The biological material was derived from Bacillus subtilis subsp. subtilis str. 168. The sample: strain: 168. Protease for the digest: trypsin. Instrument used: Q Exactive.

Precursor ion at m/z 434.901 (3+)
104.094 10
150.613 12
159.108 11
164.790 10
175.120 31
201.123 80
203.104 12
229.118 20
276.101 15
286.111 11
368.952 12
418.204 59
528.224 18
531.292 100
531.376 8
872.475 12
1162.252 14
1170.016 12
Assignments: 175.12 y1 +R | 418.20 y3 +NE | 531.29 y4 +I | 872.48 y7 +DLI | 229.12 b2 +DL | 528.22 b5-H2O | 201.12 a2 | 203.10 int(TT)
Proposed peptides:
* DLTTDLIINER | secure
PTMs: none
Theoretical neutral mass: 1301.6827 Da
Bond coverage: 5 of 10
Order taken from the database: D1-L2, D5-I7, N9-E10